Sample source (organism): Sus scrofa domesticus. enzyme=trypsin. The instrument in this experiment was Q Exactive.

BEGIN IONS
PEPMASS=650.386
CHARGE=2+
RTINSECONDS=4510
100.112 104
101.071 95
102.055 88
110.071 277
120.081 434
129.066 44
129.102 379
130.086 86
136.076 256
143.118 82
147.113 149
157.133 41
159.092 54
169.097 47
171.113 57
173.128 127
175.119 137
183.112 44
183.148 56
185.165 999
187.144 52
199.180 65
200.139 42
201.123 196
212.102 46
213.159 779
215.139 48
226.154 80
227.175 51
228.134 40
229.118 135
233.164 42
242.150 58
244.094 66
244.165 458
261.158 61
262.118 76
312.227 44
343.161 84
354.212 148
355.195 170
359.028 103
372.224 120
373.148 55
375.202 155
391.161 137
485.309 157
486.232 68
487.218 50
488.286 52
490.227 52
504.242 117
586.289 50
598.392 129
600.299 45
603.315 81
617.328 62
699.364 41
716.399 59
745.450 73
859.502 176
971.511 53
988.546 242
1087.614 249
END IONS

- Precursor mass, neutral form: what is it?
  Subtract 1.00728 from the m/z and multiply the result by 2: 1298.757 Da.

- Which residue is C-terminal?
  That is lysine (K).

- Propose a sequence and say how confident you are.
  VLVENFLLQPK 99%

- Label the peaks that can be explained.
  101.071 (imm. Q), 102.055 (imm. E), 120.081 (imm. F), 129.102 (y1-H2O), 130.086 (y1-NH3), 147.113 (y1), 185.165 (a2), 199.180 (internal-LL-CO), 201.123 (internal-VE-CO), 213.159 (b2), 226.154 (y2-H2O), 227.175 (internal-LL), 229.118 (internal-VE), 233.164 (internal-FL-CO), 242.150 (internal-LQ), 244.094 (internal-EN), 244.165 (y2), 261.158 (internal-FL), 262.118 (internal-NF), 312.227 (b3), 343.161 (internal-VEN), 354.212 (y3-H2O), 355.195 (y3-NH3), 372.224 (y3), 373.148 (internal-ENF-H2O), 375.202 (internal-NFL), 391.161 (internal-ENF), 485.309 (y4), 488.286 (internal-NFLL), 490.227 (internal-VENF), 504.242 (internal-ENFL), 598.392 (y5), 859.502 (y7), 971.511 (y8-NH3), 988.546 (y8), 1087.614 (y9)

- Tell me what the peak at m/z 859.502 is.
  m/z 859.502 = y7; the last 7 residues (NFLLQPK), charge 1+.

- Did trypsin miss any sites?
  Missed cleavages: none.

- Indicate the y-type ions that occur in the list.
  y1, y2, y3, y4, y5, y7, y8 and y9.

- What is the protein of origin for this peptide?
  Sushi domain containing 2 (SUSD2, A0A4X1V3R3), residues 667 to 677 (not unique: other genes encoding it, 6).